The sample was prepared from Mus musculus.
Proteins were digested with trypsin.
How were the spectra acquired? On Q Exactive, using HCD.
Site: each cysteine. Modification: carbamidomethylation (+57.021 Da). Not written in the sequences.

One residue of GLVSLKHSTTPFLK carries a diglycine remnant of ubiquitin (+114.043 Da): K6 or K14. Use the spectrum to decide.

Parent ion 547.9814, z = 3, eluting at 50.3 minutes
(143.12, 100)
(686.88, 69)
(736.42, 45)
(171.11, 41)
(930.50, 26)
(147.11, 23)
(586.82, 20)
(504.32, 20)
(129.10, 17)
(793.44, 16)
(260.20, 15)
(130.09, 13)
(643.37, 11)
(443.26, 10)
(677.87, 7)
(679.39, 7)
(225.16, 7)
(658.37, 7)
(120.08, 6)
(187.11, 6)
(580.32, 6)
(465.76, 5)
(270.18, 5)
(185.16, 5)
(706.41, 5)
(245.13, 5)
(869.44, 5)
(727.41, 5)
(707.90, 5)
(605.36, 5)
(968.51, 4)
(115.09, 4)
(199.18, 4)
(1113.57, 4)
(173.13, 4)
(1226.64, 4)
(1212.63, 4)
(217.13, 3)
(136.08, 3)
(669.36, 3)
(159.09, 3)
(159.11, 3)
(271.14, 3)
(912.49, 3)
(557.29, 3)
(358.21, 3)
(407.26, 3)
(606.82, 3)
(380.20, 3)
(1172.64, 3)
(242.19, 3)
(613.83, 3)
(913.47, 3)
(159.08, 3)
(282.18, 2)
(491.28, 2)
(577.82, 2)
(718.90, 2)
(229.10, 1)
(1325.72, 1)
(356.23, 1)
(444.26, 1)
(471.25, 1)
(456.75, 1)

K6 fits y1+ at 147.11, y4+ at 504.32 and y8+ at 930.50; the alternative, K14, fails to. The site is K6: GLVSLK[GG]HSTTPFLK.

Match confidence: confident, 99%
What each peak is:
mz,ion
120.08,Imm-F
129.10,y1-H2O+
130.09,y1-NH3+
143.12,a2+
147.11,y1+
159.11,VS-CO internal
171.11,b2+
187.11,VS internal
217.13,PF-CO internal
242.19,a3+
245.13,PF internal
260.20,y2+
270.18,b3+
356.23,LK[GG] internal
358.21,PFL internal
380.20,K[GG]H internal
407.26,y3+
443.26,SLK[GG] internal
456.75,y8-H2O++
465.76,y8++
491.28,y12+++
504.32,y4+
577.82,y9-H2O++
580.32,SLK[GG]H internal
586.82,y9++
605.36,y5+
643.37,y10++
677.87,y11-H2O++
686.88,y11++
706.41,y6+
727.41,y12-H2O++
736.42,y12++
793.44,y7+
912.49,y8-H2O+
930.50,y8+
1172.64,y9+